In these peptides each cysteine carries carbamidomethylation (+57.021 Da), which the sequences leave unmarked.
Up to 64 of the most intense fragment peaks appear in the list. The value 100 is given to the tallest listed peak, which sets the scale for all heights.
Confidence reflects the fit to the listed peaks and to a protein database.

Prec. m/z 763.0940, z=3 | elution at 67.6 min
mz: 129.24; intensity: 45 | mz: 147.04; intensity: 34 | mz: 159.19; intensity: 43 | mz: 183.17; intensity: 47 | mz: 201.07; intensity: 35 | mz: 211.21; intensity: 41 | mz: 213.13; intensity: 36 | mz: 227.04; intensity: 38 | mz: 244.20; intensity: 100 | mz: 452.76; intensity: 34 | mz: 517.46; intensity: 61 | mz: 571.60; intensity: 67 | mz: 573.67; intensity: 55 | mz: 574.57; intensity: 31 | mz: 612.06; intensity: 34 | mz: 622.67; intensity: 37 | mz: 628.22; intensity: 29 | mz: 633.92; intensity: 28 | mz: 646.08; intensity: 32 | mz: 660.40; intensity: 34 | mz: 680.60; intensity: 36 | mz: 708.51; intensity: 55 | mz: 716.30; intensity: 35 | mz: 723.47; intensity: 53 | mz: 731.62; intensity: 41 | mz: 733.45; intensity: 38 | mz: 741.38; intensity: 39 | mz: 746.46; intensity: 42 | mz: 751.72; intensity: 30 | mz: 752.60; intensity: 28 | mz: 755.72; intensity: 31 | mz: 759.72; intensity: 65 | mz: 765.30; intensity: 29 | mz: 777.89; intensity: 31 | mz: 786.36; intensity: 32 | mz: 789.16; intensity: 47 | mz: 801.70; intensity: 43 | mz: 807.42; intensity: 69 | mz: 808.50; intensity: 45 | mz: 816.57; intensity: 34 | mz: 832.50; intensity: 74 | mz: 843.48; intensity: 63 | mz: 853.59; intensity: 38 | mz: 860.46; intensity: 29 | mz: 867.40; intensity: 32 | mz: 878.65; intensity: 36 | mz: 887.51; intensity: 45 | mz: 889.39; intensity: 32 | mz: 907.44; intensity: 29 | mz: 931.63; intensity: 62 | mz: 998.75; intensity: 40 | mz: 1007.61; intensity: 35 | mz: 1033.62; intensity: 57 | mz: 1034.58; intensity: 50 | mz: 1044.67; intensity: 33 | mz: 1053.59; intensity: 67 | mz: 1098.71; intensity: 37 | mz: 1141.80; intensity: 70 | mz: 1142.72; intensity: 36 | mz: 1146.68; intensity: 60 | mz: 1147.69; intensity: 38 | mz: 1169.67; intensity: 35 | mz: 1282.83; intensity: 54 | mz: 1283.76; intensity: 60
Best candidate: GHRIDEVPELPLVVSEKLEK
Conf.: secure
Modified residues: none
Molecular formula: C102H171N27O32
Calculated mass: 2286.2583 Da
Precursor error: +0.8 ppm
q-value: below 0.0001
Species: Toxoplasma gondii
Observed mass: 2286.260 Da
Annotated peaks: y(1)-H2O 129.24; y(4) 517.46; y(10)++ 571.60; b(11)++ 622.67; y(11)++ 628.22; b(17)+++ 633.92; b(6) 708.51; y(6) 733.45; y(13)++ 741.38; b(14)++ 777.89; b(7) 807.42; b(7) iso1 808.50; y(7) 832.50; y(8) 931.63; b(9) 1033.62; y(9) 1044.67; y(10) 1141.80; y(10) iso1 1142.72; b(10) 1146.68; b(10) iso1 1147.69

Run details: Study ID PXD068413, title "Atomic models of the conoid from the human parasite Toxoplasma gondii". The sample is from Toxoplasma gondii. Digest: trypsin. The peptides were measured on Orbitrap Eclipse. MS2 resolution: low (0.5 m/z tolerance).